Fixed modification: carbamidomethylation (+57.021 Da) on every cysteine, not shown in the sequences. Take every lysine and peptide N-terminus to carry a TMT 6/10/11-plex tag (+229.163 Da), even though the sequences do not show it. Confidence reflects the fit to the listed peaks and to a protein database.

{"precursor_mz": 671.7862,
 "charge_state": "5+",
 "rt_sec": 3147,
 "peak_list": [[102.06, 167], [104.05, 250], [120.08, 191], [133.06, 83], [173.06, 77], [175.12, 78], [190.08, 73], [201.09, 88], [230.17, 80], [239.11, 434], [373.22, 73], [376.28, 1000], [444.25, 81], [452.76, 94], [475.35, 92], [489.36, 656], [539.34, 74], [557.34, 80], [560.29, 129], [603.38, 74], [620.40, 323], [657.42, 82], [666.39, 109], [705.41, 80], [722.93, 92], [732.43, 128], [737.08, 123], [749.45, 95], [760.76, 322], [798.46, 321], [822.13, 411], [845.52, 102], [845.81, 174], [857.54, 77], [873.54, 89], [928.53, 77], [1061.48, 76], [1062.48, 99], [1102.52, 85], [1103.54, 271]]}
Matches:
* SKDDQVTVIGAGVTLHEALAAAEMLK | strong, 90%
Formula: C139[13C]12H255N34[15N]3O45S | Calculated monoisotopic mass: 3353.8837 Da | Share of listed intensity explained: 63% | Cleavages seen: 12 of 25 | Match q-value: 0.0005 | Neutral mass: 3353.895 Da | Residues whose order the peaks leave open: S1-D4, Q5-V8, G10-E17
Matched peaks: immonium E = 102.06, immonium M = 104.05, int. EA = 201.09, intact tag = 230.17, y1 = 376.28, b4-NH3^2 = 444.25, b4^2 = 452.76, y2 = 489.36, y3 = 620.40, b8^2 = 666.39, b9^2 = 722.93, b17^3 = 737.08, y4 = 749.45, b18^3 = 760.76, b19^3 = 798.46, b20^3 = 822.13, b21^3 = 845.81

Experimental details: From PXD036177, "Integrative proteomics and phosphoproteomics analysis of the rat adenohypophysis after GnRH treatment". Source organism: Rattus norvegicus. Cleaved with trypsin. Acquired on Q Exactive HF with HCD.